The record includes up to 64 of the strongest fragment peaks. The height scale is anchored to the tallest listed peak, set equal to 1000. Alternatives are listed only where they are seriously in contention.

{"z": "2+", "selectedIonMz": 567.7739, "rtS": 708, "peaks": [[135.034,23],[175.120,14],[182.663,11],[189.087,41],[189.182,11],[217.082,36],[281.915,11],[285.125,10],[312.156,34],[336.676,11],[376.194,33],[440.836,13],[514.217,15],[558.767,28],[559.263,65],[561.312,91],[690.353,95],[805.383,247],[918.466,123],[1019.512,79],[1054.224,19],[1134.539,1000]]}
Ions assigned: 175.120 y1, 376.194 y3, 561.312 y5, 690.353 y6, 805.383 y7, 918.466 y8, 1019.512 y9, 217.082 b2, 336.676 y6-H2O++, 312.156 b3-H2O, 189.087 a2, 558.767 precursor-H2O++, 559.263 precursor-NH3++, 1134.539 precursor
First choice: DTIDEGKSNR [99%]
Modifications: none
Elemental formula: C44H75N15O20
Mass error: +1.7 ppm
Share of listed intensity explained: 94%
Bond coverage: 7 of 9
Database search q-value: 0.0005
Protein: Kinesin-1 heavy chain (KIF5B, P33176)
Taxon: Homo sapiens

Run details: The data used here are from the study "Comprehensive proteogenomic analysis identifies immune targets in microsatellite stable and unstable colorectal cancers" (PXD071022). Sample: Homo sapiens. Experimental condition: material: primary tumor tissue (colon); clinical group: colorectal adenocarcinoma; extract: HLA class I peptides (W6/32 immunoprecipitation). The peptides were not produced by a protease digestion step. MS instrument: Orbitrap Ascend.